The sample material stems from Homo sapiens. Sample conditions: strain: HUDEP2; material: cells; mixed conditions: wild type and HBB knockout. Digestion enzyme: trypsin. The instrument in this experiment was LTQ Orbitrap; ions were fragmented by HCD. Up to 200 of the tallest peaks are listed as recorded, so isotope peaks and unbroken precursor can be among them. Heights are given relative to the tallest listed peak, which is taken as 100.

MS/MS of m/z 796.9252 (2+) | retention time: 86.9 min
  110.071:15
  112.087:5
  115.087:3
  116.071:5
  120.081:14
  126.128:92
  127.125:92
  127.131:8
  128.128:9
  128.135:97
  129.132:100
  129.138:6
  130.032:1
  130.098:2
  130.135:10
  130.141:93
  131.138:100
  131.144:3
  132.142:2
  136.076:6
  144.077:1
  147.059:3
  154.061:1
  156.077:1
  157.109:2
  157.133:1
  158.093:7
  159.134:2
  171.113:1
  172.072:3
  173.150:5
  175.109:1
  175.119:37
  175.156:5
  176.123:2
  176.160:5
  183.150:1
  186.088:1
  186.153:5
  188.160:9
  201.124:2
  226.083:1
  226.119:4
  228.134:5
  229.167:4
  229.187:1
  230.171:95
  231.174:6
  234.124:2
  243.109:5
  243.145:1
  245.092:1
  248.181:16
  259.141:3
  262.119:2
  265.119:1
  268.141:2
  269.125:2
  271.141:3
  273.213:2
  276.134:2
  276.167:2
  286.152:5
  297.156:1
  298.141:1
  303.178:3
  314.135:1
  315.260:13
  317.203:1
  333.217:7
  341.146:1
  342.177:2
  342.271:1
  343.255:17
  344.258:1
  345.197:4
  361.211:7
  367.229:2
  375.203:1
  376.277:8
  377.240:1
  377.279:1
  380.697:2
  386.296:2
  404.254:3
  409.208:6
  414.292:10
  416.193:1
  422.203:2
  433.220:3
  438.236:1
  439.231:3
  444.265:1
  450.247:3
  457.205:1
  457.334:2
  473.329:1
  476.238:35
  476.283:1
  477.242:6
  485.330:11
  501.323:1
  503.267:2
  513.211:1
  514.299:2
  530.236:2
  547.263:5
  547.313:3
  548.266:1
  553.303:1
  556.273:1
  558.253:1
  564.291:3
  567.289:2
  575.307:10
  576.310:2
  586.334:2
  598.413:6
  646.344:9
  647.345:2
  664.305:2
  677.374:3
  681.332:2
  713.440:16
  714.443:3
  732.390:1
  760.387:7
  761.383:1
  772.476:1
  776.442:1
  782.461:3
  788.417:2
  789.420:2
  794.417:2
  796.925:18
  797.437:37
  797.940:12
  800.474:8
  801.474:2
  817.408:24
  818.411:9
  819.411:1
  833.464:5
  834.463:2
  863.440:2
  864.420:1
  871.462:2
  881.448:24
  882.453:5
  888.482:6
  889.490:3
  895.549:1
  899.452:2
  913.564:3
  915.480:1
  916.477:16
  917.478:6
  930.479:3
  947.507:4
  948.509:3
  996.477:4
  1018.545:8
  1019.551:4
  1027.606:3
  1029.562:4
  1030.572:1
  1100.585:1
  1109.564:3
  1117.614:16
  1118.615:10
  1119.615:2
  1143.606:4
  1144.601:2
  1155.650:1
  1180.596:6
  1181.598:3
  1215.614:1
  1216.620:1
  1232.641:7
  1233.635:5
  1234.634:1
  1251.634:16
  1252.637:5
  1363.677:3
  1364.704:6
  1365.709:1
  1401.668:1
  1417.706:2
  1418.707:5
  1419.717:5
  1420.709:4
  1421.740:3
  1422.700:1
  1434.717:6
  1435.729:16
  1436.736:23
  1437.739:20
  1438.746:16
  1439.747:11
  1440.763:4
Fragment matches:
mz,ion
175.119,y1 +R
303.178,y2 +Q
450.247,y3 +F
564.291,y4 +N
677.374,y5 +I
776.442,y6 +V
833.464,y7 +G
947.507,y8 +N
1018.545,y9 +A
1117.614,y10 +V
1232.641,y11 +D
361.211,b1 +[TMT6plex]-M
476.238,b2 +D
575.307,b3 +V
646.344,b4 +A
760.387,b5 +N
817.408,b6 +G
916.477,b7 +V
1029.562,b8 +I
1143.606,b9 +N
157.109,y1-H2O
158.093,y1-NH3
286.152,y2-NH3
433.220,y3-NH3
547.263,y4-NH3
930.479,y8-NH3
1100.585,y10-NH3
1215.614,y11-NH3
899.452,b7-NH3
333.217,a1
547.313,a3
732.390,a5
789.420,a6
888.482,a7
788.417,prec-NH3++
796.925,prec++
243.109,internal ANG
271.141,internal NGV
342.177,internal VANG
375.203,internal INF
112.087,Imm-R-NH3
120.081,Imm-F
230.171,tag ion
126.128,tag reporter
127.125,tag reporter
127.131,tag reporter
128.128,tag reporter
128.135,tag reporter
129.132,tag reporter
129.138,tag reporter
130.135,tag reporter
130.141,tag reporter
131.138,tag reporter
131.144,tag reporter
132.142,tag reporter isotope
176.123,y1 isotope
231.174,tag ion isotope
477.242,b2 isotope
548.266,y4-NH3 isotope
576.310,b3 isotope
647.345,b4 isotope
761.383,b5 isotope
818.411,b6 isotope
819.411,b6 2nd isotope
834.463,y7 isotope
889.490,a7 isotope
917.478,b7 isotope
948.509,y8 isotope
1019.551,y9 isotope
1030.572,b8 isotope
1118.615,y10 isotope
1119.615,y10 2nd isotope
1144.601,b9 isotope
1216.620,y11-NH3 isotope
1233.635,y11 isotope
1234.634,y11 2nd isotope
Match: [TMT6plex]-MDVANGVINFQR
Estimated probability: 99%
PTMs: a TMT 6/10/11-plex tag on the N-terminus
Chemical formula: C66[13C]4H114N19[15N]O20S
Matched intensity: 66%
From protein: tRNA pseudouridine(38/39) synthase (PUS3, Q9BZE2)
Residues: 228-239
Organism: Homo sapiens
Precursor neutral mass: 1591.836 Da
Residues whose order the peaks leave open: none